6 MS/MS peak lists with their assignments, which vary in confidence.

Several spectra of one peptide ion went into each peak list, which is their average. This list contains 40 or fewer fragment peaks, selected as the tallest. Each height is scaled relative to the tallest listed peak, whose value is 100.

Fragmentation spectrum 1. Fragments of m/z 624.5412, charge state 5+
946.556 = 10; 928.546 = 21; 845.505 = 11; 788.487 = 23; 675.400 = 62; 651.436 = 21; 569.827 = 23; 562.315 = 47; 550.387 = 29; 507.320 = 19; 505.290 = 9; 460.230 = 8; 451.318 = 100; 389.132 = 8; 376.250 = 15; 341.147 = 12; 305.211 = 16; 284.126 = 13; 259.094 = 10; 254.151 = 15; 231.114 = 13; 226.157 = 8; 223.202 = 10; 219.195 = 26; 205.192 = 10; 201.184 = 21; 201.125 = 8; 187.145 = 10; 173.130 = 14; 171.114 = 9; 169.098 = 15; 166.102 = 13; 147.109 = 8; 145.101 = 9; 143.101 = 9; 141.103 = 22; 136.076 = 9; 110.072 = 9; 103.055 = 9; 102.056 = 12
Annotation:
451.318: y1 +K[iTRAQ8plex]
550.387: y2 +V
651.436: y3 +T
569.827: y8(2+)
376.250: b1 +[iTRAQ8plex]-A
505.290: b2 +E
562.315: b3 +G
675.400: b4 +I
788.487: b5 +L
845.505: b6 +G
946.556: b7 +T
928.546: b7-H2O
141.103: internal PA-CO
169.098: internal PA
171.114: internal GI
173.130: internal TV-CO
201.125: internal TV
284.126: internal PAN[Deamidated]
341.147: internal PAN[Deamidated]G
389.132: internal GDDT
102.056: imm. E
305.211: intact tag
ID: [iTRAQ8plex]-AEGILGTIAGDDTIFTTPAN[Deamidated]GFTVK[iTRAQ8plex]
Assignment confidence: good

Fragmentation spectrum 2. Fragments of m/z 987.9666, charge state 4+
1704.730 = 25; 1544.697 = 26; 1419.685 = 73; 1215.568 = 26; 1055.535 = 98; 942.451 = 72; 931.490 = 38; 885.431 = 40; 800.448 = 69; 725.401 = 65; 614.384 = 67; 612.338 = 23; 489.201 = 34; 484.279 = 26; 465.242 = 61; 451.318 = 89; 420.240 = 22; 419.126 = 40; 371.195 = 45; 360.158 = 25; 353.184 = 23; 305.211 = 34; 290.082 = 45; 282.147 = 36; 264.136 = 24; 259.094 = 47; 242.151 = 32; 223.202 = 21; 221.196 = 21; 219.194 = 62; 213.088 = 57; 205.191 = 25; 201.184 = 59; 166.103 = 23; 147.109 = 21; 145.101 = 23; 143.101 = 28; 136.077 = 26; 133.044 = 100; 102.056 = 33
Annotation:
451.318: y1 +K[iTRAQ8plex]
614.384: y2 +Y
800.448: y4 +GE
931.490: y5 +M
1419.685: y9
465.242: b1 +[iTRAQ8plex]-C[Carbamidomethyl]
725.401: b3 +IF
885.431: b4 +C[Carbamidomethyl]
942.451: b5 +G
1055.535: b6 +L
1215.568: b7 +C[Carbamidomethyl]
1544.697: b10 +EEA
1704.730: b11 +C[Carbamidomethyl]
213.088: internal PD
242.151: internal IQ
259.094: internal EE
290.082: internal C[Carbamidomethyl]E
360.158: internal PDF
371.195: internal PTTA
419.126: internal C[Carbamidomethyl]EE
484.279: internal PTTAI
489.201: internal PDFE
612.338: internal PTTAIQ
102.056: imm. E
133.044: imm. C(cam)
136.077: imm. Y
305.211: intact tag
ID: [iTRAQ8plex]-C[Carbamidomethyl]IFC[Carbamidomethyl]GLC[Carbamidomethyl]EEAC[Carbamidomethyl]PTTAIQLTPDFEMGEYK[iTRAQ8plex]
Assignment confidence: good

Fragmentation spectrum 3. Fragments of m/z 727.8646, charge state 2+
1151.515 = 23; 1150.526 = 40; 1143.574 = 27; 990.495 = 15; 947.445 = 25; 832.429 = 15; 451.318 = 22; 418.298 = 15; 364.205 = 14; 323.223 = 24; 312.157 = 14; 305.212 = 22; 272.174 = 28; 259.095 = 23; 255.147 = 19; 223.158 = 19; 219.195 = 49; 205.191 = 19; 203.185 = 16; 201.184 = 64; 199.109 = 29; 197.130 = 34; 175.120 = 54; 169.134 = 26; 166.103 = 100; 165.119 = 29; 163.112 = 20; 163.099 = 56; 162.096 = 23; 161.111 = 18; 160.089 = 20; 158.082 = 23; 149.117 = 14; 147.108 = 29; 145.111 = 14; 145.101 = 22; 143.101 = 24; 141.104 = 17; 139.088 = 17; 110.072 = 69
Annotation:
175.120: y1 +R
272.174: y2 +P
990.495: y8
255.147: y2-NH3
305.212: intact tag
ID: [iTRAQ8plex]-C[Carbamidomethyl]MTQMNIPR
Assignment confidence: good

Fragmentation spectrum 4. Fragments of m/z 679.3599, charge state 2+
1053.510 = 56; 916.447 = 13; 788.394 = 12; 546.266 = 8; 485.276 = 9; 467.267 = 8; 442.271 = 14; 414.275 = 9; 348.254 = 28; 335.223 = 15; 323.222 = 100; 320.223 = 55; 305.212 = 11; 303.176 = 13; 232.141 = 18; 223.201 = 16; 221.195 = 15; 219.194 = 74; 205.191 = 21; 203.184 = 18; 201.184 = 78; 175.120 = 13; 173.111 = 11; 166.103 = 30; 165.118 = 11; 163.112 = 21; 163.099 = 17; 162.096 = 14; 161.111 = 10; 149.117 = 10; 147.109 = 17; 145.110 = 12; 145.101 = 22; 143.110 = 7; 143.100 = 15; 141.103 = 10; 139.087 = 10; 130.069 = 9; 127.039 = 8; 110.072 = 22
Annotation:
175.120: y1 +R
232.141: y2 +G
303.176: y3 +A
546.266: y5 +NE
788.394: y7 +LE
916.447: y8 +Q
442.271: b1 +[iTRAQ8plex]-H
414.275: a1
110.072: imm. H
305.212: intact tag
ID: [iTRAQ8plex]-HQLENEAGR
Assignment confidence: good

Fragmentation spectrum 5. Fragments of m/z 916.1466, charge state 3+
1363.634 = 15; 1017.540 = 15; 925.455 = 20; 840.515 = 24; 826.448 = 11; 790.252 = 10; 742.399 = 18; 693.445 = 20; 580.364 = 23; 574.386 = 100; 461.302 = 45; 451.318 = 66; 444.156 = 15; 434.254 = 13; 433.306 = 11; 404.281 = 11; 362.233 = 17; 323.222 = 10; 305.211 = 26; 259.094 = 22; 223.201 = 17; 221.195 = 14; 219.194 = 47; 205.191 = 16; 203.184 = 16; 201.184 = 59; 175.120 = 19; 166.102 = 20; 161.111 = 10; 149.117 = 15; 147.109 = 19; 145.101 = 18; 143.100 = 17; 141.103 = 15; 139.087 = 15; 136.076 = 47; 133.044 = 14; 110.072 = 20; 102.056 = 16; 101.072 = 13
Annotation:
451.318: y1 +K[iTRAQ8plex]
580.364: y2 +E
693.445: y3 +L
840.515: y4 +F
362.233: b1 +[iTRAQ8plex]-G
461.302: b2 +V
574.386: b3 +L
1017.540: b7
1363.634: b10 +C[Carbamidomethyl]EG
433.306: a2
444.156: internal PC[Carbamidomethyl]AD
102.056: imm. E
133.044: imm. C(cam)
305.211: intact tag
ID: [iTRAQ8plex]-GVLPC[Carbamidomethyl]ADC[Carbamidomethyl]EGIETSLFLEK[iTRAQ8plex]
Assignment confidence: firm

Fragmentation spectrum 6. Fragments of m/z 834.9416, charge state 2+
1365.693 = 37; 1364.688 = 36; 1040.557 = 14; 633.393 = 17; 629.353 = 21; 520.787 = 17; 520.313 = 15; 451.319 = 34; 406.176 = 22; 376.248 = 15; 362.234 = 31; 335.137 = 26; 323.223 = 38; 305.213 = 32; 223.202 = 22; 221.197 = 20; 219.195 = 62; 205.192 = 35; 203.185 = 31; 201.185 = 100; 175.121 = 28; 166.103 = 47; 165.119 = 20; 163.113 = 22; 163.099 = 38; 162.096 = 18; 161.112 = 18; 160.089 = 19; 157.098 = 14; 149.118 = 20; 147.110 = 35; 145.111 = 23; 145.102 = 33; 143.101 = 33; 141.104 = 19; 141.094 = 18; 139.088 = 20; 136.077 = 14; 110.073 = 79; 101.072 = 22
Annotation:
175.121: y1 +R
362.234: b1 +[iTRAQ8plex]-G
520.313: a2
136.077: imm. Y
305.213: intact tag
ID: [iTRAQ8plex]-GWGYNVALANSGR
Assignment confidence: tentative

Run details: Source species: Escherichia coli. Fragmentation used: HCD.